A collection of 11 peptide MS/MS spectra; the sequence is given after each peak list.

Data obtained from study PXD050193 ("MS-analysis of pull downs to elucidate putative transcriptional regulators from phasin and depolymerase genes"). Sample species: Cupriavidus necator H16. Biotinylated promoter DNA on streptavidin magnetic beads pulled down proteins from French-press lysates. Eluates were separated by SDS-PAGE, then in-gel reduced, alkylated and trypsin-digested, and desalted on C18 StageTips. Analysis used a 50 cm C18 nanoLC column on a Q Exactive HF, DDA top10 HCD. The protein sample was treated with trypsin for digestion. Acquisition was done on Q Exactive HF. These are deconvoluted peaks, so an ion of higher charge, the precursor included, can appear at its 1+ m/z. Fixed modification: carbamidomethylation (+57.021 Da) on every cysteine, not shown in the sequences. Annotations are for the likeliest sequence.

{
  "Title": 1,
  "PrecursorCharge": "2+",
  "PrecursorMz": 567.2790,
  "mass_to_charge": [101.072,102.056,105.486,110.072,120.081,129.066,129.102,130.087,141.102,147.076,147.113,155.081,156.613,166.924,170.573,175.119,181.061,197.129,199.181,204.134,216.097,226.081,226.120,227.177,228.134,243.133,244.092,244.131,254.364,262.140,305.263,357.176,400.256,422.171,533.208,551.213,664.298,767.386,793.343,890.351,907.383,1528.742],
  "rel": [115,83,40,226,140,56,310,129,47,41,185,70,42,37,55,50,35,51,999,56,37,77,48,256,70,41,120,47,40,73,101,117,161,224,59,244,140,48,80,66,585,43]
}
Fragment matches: 147.11 y1+ | 262.14 y2+ | 422.17 y3+ | 551.21 y4+ | 664.30 y5+ | 793.34 y6+ | 907.38 y7+ | 227.18 b2+ | 129.10 y1-H2O+ | 130.09 y1-NH3+ | 244.13 y2-H2O+ | 533.21 y4-H2O+ | 890.35 y7-NH3+ | 199.18 a2+ | 216.10 int(NE-CO) | 226.08 int(NE-H2O) | 228.13 int(LN) | 243.13 int(EI) | 244.09 int(NE) | 357.18 int(LNE) | 102.06 Imm-E
Ranking:
  LLNEIECDK | 0.99
From protein: Biotin carboxyl carrier protein of acetyl-CoA carboxylase (accB, Q0K6X5); Species: Cupriavidus necator; Order not shown by the fragments: none

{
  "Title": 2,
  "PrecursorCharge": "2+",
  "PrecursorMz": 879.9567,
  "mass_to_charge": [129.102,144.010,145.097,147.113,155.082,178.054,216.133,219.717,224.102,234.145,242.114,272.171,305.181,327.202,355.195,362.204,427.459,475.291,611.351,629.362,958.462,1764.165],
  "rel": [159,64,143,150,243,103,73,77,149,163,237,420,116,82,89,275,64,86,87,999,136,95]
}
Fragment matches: 147.11 y1+ | 234.15 y2+ | 305.18 y3+ | 362.20 y4+ | 475.29 y5+ | 629.36 y7+ | 129.10 y1-H2O+ | 216.13 y2-H2O+ | 611.35 y7-H2O+ | 155.08 b2-H2O+ | 145.10 a2+ | 224.10 int(PGS-H2O) | 242.11 int(PGS) | 355.20 int(PGSL)
Ranking:
  TAPGSLSAM(+15.99)QGIPGIGASK | 0.90
From protein: DNA helicase RecQ (cQ, Q0K608); Species: Cupriavidus necator; Order not shown by the fragments: T1-I12, P13-G14

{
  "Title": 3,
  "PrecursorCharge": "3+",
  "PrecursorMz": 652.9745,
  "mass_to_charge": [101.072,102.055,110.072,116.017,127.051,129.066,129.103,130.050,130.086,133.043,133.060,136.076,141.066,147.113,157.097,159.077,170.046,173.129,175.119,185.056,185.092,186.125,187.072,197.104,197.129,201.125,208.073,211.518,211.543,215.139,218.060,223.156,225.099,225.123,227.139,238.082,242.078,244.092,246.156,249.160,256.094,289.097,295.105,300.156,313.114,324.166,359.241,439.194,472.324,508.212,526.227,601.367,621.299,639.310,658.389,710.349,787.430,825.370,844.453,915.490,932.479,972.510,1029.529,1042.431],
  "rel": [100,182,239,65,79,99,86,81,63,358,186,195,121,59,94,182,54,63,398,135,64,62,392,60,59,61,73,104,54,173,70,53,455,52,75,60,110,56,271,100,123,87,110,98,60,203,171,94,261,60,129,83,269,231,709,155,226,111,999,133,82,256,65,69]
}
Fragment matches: 175.12 y1+ | 246.16 y2+ | 359.24 y3+ | 472.32 y4+ | 601.37 y5+ | 658.39 y6+ | 787.43 y7+ | 844.45 y8+ | 915.49 y9+ | 972.51 y10+ | 225.10 b2+ | 324.17 b3+ | 439.19 b4+ | 526.23 b5+ | 639.31 b6+ | 710.35 b7+ | 825.37 b8+ | 1042.43 b10+ | 508.21 b5-H2O+ | 621.30 b6-H2O+ | 197.10 a2+ | 101.07 int(GA-CO) | 129.07 int(GA) | 159.08 int(AD-CO) | 173.13 int(SL-CO) | 187.07 int(AD) | 201.13 int(SL) | 218.06 int(CG) | 244.09 int(GEG) | 289.10 int(CGA) | 300.16 int(LAD) | 102.06 Imm-E | 110.07 Imm-H | 133.04 Imm-C(cam)
Ranking:
  SHVDSLADCGAGEGELLAR | 0.99
From protein: Diadenosine tetraphosphate (Ap4A) hydrolase or other HIT family hydrolase (H16_A3406, Q0K697); Species: Cupriavidus necator; Order not shown by the fragments: S1-H2

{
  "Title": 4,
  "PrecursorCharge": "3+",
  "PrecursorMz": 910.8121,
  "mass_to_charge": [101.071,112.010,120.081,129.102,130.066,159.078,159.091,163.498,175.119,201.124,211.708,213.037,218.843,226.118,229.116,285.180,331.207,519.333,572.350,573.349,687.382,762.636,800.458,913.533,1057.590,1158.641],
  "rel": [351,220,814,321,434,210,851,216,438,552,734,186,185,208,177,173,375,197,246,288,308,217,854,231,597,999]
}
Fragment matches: 175.12 y1+ | 331.21 y3+ | 572.35 y5+ | 687.38 y6+ | 800.46 y7+ | 913.53 y8+ | 1057.59 y10+ | 1158.64 y11+ | 229.12 b2+ | 201.12 a2+ | 101.07 Imm-Q | 120.08 Imm-F | 159.09 Imm-W
Ranking:
  DLNKLNQWQFADVTGSLIDQLGVR | 0.90
From protein: Alkyl hydroperoxide reductase C (H16_A1460, Q0KBM6); Species: Cupriavidus necator; Order not shown by the fragments: D1-L2, N3-V13, G15-S16, Q20-L21, G22-V23

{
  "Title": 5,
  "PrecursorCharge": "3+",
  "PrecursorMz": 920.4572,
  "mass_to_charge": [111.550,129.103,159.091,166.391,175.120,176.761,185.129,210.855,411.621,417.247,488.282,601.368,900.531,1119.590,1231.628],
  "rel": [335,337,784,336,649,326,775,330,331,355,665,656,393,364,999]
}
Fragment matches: 175.12 y1+ | 417.25 y3+ | 488.28 y4+ | 601.37 y5+ | 900.53 y7+ | 1231.63 y10+ | 185.13 b2+ | 159.09 Imm-W
Ranking:
  IAEAVCGGDVEAGSLVSEDWLLALER | 0.90
From protein: 3-hydroxyacyl-CoA dehydrogenase/enoyl-CoA hydratase family protein (H16_A0461, Q0KEG0); Species: Cupriavidus necator; Order not shown by the fragments: I1-A2, E3-V16, S17-D19, W20-L21, L24-E25

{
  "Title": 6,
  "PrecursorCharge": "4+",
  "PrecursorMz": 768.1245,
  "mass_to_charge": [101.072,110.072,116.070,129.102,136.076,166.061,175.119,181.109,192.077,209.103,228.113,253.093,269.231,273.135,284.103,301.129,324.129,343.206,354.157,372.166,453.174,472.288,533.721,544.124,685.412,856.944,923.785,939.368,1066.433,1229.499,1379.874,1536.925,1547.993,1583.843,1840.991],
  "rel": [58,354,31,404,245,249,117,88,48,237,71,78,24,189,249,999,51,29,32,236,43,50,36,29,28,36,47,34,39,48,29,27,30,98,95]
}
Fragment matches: 175.12 y1+ | 472.29 y4+ | 685.41 y6+ | 343.21 y6++ | 1583.84 y14+ | 856.94 y15++ | 1840.99 y16+ | 923.79 y24+++ | 301.13 b2+ | 372.17 b3+ | 1066.43 b9+ | 533.72 b9++ | 1229.50 b10+ | 354.16 b3-H2O+ | 273.14 a2+ | 181.11 int(HA-CO) | 209.10 int(HA) | 253.09 int(HD) | 324.13 int(AHD) | 453.17 int(AHDE) | 101.07 Imm-Q | 110.07 Imm-H | 136.08 Imm-Y
Ranking:
  YHAHDEANQYKEGDKVEIQEGRPLSR | 0.90
From protein: Small ribosomal subunit protein uS17 (rpsQ, Q0K628); Species: Cupriavidus necator; Order not shown by the fragments: Y1-H2, H4-Q9, G13-E20, G21-R22, P23-S25

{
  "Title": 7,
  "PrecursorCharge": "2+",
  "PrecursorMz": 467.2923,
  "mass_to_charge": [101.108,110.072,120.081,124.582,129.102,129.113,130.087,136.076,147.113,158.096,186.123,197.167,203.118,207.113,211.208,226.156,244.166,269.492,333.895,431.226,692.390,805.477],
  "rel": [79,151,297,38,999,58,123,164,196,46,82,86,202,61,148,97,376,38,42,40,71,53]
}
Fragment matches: 147.11 y1+ | 244.17 y2+ | 692.39 y6+ | 805.48 y7+ | 129.10 y1-H2O+ | 130.09 y1-NH3+ | 226.16 y2-H2O+ | 101.11 a1+ | 136.08 Imm-Y
Ranking:
  KLYATLPK | 0.99
From protein: Hypothetical periplasmic protein (H16_A3248, Q0K6P8); Species: Cupriavidus necator; Order not shown by the fragments: Y3-L6

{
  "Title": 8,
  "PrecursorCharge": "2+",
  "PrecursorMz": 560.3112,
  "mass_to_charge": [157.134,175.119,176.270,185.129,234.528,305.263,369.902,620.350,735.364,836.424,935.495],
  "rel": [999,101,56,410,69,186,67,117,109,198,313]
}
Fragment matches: 175.12 y1+ | 620.35 y5+ | 836.42 y7+ | 935.50 y8+ | 185.13 b2+ | 157.13 a2+
Ranking:
  AIVTDNLFAR | 0.99
From protein: PTS IIA-like nitrogen-regulatory protein PtsN (H16_A0384, Q0KEN7); Species: Cupriavidus necator; Order not shown by the fragments: A1-I2, T4-D5, N6-A9

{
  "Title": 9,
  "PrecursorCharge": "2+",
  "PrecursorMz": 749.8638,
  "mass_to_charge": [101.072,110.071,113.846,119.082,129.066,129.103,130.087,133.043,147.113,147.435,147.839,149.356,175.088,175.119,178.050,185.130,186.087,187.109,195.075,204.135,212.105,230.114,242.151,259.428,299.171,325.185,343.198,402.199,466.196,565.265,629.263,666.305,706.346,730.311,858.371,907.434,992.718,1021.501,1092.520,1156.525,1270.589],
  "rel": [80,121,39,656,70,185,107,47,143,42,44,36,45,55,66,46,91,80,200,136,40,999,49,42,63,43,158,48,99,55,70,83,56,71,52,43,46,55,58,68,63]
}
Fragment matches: 147.11 y1+ | 204.14 y2+ | 466.20 y4+ | 629.26 y5+ | 730.31 y6+ | 858.37 y7+ | 1156.53 y10+ | 230.11 b2+ | 343.20 b3+ | 129.10 y1-H2O+ | 130.09 y1-NH3+ | 187.11 y2-NH3+ | 402.20 y4-CH4SO+ | 565.27 y5-CH4SO+ | 1021.50 y9-CH4SO+ | 212.11 b2-H2O+ | 325.19 b3-H2O+ | 185.13 int(LA) | 186.09 int(AN) | 242.15 int(QL) | 299.17 int(LAN) | 101.07 Imm-Q
Ranking:
  TQLANLQTYM(+15.99)DGK | 0.99
From protein: Type VI secretion system contractile sheath small subunit (CNECB9_2260032, A0A1K0ICW1); Species: Cupriavidus necator; Order not shown by the fragments: T1-Q2, A4-L6, M10-D11

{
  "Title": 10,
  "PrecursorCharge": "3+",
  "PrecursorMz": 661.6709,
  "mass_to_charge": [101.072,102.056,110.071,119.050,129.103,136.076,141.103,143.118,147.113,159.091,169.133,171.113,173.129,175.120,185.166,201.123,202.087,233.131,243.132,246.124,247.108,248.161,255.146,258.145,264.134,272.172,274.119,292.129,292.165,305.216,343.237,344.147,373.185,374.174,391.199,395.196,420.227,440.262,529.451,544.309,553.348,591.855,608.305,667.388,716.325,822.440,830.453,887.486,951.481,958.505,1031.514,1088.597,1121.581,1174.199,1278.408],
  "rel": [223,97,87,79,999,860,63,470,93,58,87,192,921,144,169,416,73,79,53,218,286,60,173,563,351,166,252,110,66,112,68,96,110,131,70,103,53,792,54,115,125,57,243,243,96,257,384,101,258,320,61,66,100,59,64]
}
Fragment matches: 175.12 y1+ | 272.17 y2+ | 440.26 y4+ | 553.35 y5+ | 667.39 y6+ | 830.45 y7+ | 958.51 y8+ | 292.13 b2+ | 391.20 b3+ | 255.15 y2-NH3+ | 274.12 b2-H2O+ | 373.19 b3-H2O+ | 374.17 b3-NH3+ | 716.33 b6-H2O+ | 101.07 a1+ | 264.13 a2+ | 344.15 int(IDD) | 420.23 int(YKQ) | 136.08 Imm-Y
Ranking:
  QYVIDDYKQYNLPAPR | 0.99
From protein: Hypothetical membrane associated protein (H16_A0407, Q0KEL4); Species: Cupriavidus necator; Order not shown by the fragments: Q1-Y2, I4-K8, P13-A14

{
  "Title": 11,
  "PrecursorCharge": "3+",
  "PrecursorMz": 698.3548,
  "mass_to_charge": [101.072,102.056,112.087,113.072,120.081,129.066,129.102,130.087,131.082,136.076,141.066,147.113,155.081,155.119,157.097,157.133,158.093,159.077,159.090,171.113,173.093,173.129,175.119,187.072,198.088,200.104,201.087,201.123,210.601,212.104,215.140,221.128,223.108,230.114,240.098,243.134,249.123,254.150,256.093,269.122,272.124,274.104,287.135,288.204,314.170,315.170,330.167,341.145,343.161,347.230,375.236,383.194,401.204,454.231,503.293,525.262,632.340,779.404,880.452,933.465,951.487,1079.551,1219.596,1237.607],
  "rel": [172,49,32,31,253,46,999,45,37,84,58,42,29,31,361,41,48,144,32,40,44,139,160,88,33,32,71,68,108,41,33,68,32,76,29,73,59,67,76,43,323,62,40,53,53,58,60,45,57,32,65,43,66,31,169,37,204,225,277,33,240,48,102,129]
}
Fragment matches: 175.12 y1+ | 288.20 y2+ | 375.24 y3+ | 503.29 y4+ | 632.34 y5+ | 779.40 y6+ | 880.45 y7+ | 951.49 y8+ | 1079.55 y9+ | 1237.61 y11+ | 157.10 b2+ | 272.12 b3+ | 343.16 b4+ | 158.09 y1-NH3+ | 1219.60 y11-H2O+ | 525.26 b6-H2O+ | 129.10 a2+ | 131.08 int(AS-CO) | 141.07 int(AS-H2O) | 155.08 int(AT-H2O) | 159.08 int(AS) | 171.11 int(LG) | 173.09 int(AT) | 173.13 int(SI-CO) | 187.07 int(DA) | 200.10 int(QA) | 201.09 int(EA) | 201.12 int(SI) | 212.10 int(TQ-H2O) | 215.14 int(IE-CO) | 221.13 int(TF-CO) | 230.11 int(TQ) | 243.13 int(IE) | 249.12 int(TF) | 256.09 int(DAS-H2O) | 269.12 int(GTQ-H2O) | 274.10 int(DAS) | 287.14 int(GTQ) | 314.17 int(IEA) | 330.17 int(SIE) | 401.20 int(ASIE) | 101.07 Imm-Q | 102.06 Imm-E | 112.09 Imm-R-NH3 | 120.08 Imm-F
Ranking:
  GVDASIEALGTQATFEQSLR | 0.99
From protein: Alcohol dehydrogenase (adh, Q0KDL6); Species: Cupriavidus necator; Order not shown by the fragments: G1-V2, S5-L9, G10-T11